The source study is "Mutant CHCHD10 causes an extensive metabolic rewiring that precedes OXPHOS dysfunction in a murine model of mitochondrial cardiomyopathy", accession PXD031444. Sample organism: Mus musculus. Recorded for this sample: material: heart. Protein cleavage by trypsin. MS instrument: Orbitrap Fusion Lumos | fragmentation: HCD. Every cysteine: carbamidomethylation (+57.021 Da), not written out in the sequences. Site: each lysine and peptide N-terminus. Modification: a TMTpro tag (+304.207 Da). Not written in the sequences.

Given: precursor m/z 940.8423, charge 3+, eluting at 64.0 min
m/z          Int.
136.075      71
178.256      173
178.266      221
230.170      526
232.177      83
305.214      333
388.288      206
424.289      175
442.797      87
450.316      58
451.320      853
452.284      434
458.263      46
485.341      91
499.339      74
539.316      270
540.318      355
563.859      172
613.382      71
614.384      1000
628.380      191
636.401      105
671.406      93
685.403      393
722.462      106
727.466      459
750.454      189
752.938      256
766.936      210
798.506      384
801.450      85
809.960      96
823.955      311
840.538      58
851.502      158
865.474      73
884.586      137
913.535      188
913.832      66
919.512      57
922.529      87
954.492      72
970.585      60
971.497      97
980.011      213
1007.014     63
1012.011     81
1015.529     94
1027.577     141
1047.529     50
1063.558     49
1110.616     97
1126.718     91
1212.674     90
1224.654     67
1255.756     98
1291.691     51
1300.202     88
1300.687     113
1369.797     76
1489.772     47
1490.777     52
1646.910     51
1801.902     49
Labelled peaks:
| m/z | ion |
|---|---|
| 451.320 | y1 +K |
| 614.384 | y2 +Y |
| 727.466 | y3 +L |
| 798.506 | y4 +A |
| 913.535 | y5 +D |
| 1027.577 | y6 +N |
| 452.284 | b1 +F |
| 884.586 | b2 +K |
| 442.797 | b2(2+) |
| 499.339 | b3(2+) +L |
| 1126.718 | b4 +E |
| 563.859 | b4(2+) |
| 1255.756 | b5 +E |
| 628.380 | b5(2+) |
| 1369.797 | b6 +N |
| 685.403 | b6(2+) |
| 766.936 | b7(2+) +Y |
| 1646.910 | b8 +N |
| 823.955 | b8(2+) |
| 954.492 | b10(2+) +M[Oxidation]N |
| 1012.011 | b11(2+) +D |
| 1047.529 | b12(2+) +A |
| 1110.616 | y7-64 |
| 1224.654 | y8-64 |
| 424.289 | a1 |
| 919.512 | p-64(3+) |
| 136.075 | Y immonium |
| 305.214 | whole tag |
ID: FKLEENYNM[Oxidation]NDALYK, 99%
Modified residues: oxidation on M9 | Chemical formula: C109[13C]21H201N23[15N]6O37S | Monoisotopic mass: 2819.4986 Da | Mass error: +2.3 ppm | Matched intensity: 58% | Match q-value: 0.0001 | Measured neutral mass: 2819.505 Da | Order taken from the database: none